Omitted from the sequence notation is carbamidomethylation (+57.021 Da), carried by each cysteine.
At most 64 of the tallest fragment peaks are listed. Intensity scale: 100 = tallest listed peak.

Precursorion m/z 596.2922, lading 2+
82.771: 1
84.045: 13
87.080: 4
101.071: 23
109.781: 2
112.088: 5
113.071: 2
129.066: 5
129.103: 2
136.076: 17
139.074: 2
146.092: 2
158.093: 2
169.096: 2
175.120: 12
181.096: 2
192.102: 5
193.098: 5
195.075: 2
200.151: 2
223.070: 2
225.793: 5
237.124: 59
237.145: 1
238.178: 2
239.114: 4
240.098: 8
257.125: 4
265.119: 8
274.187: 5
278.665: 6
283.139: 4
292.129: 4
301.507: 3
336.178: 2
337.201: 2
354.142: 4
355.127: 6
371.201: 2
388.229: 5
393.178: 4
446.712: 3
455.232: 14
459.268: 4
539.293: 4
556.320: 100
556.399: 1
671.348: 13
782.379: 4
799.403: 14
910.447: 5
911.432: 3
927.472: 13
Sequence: TYQQDPANVR, near certain, 99%
Mods: none
Elemental formula: C50H78N16O18
Error: +1.5 ppm
Bonds covered: 8 of 9
Observed mass: 1190.570 Da
Order taken from the database: T1-Y2
Assigned peaks:
175.120: y1
274.187: y2
388.229: y3
459.268: y4
556.320: y5
278.665: y5++
671.348: y6
336.178: y6++
799.403: y7
927.472: y8
265.119: b2
393.178: b3
158.093: y1-NH3
371.201: y3-NH3
539.293: y5-NH3
782.379: y7-NH3
910.447: y8-NH3
455.232: y8-H2O++
237.124: a2
169.096: internal PA
257.125: internal QQ
283.139: internal PAN
292.129: internal YQ
84.045: imm Q-NH3
101.071: imm Q
112.088: imm R-NH3
136.076: imm Y

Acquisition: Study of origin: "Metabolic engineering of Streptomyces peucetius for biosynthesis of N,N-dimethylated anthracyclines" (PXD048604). Sample: Streptomyces peucetius subsp. caesius. enzyme=trypsin. Peptides were fragmented with HCD and the spectra were recorded on Q Exactive HF.